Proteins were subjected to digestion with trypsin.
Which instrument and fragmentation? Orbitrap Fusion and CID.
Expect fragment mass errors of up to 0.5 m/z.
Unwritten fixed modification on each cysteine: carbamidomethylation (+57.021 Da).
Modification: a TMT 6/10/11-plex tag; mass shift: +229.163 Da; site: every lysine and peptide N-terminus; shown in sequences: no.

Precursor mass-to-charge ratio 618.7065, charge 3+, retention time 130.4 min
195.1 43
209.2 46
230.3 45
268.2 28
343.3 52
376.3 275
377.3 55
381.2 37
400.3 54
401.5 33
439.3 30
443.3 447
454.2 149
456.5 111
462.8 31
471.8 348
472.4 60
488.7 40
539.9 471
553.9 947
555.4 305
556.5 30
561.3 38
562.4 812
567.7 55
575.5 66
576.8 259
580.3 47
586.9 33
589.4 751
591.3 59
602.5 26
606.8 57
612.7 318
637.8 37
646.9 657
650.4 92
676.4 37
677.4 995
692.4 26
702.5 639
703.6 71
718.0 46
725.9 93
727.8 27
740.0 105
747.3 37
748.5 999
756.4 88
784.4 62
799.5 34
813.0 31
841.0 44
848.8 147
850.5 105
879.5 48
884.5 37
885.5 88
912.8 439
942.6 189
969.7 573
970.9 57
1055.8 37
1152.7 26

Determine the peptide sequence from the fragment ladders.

The precursor at m/z 618.7065, charge 3+, has a neutral mass of 1853.098 Da.

We read the y series from the C-terminus, starting from water plus a proton (19.018):
y1 376.3: +357.3 = K(+229.16)
y2 562.4: +186.1 = W
y3 677.4: +115.0 = D
y4 748.5: +71.1 = A
y5 885.5: +137.0 = H
y6 942.6: +57.1 = G
y7 1055.8: +113.2 = L/I
y8 1152.7: +96.9 = P
From the final y ion to the full peptide (MH+): 701.4 = possibly D + K(+229.16), after taking off the terminal +229.16

For the b series, read from the N-terminus and start from a proton (1.007):
b1 343.3: +342.3 = L/I with the terminal +229.16
b2 456.5: +113.2 = L/I
b3 555.4: +98.9 = V
b4 702.5: +147.1 = F
b5 799.5: +97.0 = P
b6 912.8: +113.3 = L/I
b7 969.7: +56.9 = G

Matched peptide: LLVFPIGHADWK. Calculated mass: 1853.097 Da. The ladders do not distinguish L from I.

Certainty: firm
Peak identities: y1+ (376.3), y2+ (562.4), y3+ (677.4), y4+ (748.5), y5+ (885.5), y5++ (443.3), y6+ (942.6), y6++ (471.8), y7+ (1055.8), y8+ (1152.7), y8++ (576.8), y9++ (650.4), y11++ (756.4), b1+ (343.3), b2+ (456.5), b3+ (555.4), b4+ (702.5), b5+ (799.5), b6+ (912.8), b7+ (969.7), b8++ (553.9), b9++ (589.4), b10++ (646.9), b11++ (740.0), precursor-H2O+++ (612.7), y1+ iso1 (377.3), b3+ iso1 (556.5), b4+ iso1 (703.6), b7+ iso1 (970.9)